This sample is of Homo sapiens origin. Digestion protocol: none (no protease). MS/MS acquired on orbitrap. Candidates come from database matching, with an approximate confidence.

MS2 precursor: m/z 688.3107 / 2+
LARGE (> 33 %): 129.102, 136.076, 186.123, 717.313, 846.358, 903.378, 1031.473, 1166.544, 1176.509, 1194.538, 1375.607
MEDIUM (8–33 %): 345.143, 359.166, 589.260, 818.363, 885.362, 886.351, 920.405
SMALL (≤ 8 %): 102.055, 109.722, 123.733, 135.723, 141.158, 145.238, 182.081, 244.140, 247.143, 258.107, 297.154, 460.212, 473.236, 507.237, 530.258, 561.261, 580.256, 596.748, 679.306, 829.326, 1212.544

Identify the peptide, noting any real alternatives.
1) RSDTEQEGKYY: 99%

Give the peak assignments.
903.378	b8
1194.538	b10
1375.607	precursor
1176.509	b10-H2O
846.358	b7
1031.473	b9
136.076	imm(Y)
186.123	int GK
1166.544	a10
717.313	b6
345.143	y2
818.363	a7
589.260	b5
359.166	b3
886.351	b8-NH3
885.362	b8-H2O
460.212	b4
530.258	y4
182.081	y1
473.236	y3
829.326	b7-NH3
679.306	precursor-H2O 2+
258.107	int EQ
561.261	a5
102.055	imm(E)
244.140	b2
507.237	b9-H2O 2+

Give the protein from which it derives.
THO complex subunit 5 (THOC5, Q13769), residues 27 to 37.